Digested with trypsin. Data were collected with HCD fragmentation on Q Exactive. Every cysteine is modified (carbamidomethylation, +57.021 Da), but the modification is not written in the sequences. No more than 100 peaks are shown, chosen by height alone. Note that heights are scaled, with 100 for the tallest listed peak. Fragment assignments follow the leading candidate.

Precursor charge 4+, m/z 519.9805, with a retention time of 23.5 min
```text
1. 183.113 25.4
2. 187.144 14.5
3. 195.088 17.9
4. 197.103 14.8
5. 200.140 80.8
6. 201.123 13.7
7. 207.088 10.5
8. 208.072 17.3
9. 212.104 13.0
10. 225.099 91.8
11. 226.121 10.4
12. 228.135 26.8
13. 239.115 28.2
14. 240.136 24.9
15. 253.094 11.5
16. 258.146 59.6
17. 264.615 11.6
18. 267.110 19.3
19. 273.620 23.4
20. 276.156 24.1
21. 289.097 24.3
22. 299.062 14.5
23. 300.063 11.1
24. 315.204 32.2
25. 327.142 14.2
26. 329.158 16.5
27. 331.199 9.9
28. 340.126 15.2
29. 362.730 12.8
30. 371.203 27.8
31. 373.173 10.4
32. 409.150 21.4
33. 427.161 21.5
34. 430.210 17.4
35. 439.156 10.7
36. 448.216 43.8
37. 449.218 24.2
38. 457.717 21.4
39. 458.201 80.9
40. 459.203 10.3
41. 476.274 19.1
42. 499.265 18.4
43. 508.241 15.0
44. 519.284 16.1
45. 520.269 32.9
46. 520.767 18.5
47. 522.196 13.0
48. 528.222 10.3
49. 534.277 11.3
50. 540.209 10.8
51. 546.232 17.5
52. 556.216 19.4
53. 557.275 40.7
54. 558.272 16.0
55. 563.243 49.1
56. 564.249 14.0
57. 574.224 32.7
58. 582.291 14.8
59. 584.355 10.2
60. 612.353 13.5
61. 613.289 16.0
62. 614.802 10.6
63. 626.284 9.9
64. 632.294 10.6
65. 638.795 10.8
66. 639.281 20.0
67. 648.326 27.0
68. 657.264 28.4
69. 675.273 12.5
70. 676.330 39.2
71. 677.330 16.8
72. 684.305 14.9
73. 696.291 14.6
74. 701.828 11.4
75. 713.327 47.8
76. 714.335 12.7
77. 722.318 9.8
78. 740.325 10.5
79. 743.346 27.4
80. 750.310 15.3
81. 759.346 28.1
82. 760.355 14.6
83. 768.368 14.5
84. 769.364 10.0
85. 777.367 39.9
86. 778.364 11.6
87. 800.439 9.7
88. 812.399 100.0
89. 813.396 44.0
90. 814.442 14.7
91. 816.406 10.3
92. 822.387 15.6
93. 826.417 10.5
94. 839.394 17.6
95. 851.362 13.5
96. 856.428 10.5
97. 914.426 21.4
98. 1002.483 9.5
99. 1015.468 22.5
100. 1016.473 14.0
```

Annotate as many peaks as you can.
- 197.103: a2
- 207.088: b2-H2O
- 225.099: b2
- 258.146: y2-H2O
- 276.156: y2
- 340.126: b3
- 373.173: int(GDTV)
- 409.150: b4-H2O
- 427.161: b4
- 439.156: int(HEGD)
- 457.717: y8²⁺
- 476.274: y4
- 508.241: y9²⁺
- 546.232: a5
- 556.216: b5-H2O
- 574.224: b5
- 613.289: y11-NH3²⁺
- 648.326: y6
- 657.264: b6-H2O
- 675.273: b6
- 701.828: y12²⁺
- 743.346: y13-H2O²⁺
- 759.346: y7-H2O
- 760.355: y7-H2O M+1
- 777.367: y7
- 778.364: y7 M+1
- 914.426: y8
- 1015.468: y9
- 1016.473: y9 M+1

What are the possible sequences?
SHN[Deamidated]SFTCQVTHEGDTVEK (99%)

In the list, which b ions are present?
b2, b3, b4, b5 and b6.

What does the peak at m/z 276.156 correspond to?
The ion at m/z 276.156 is y2, corresponding to the last 2 residues (EK), charge 1+.

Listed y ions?
y2, y4, y6, y7, y8, y9 and y12.

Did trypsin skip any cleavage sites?
No missed sites.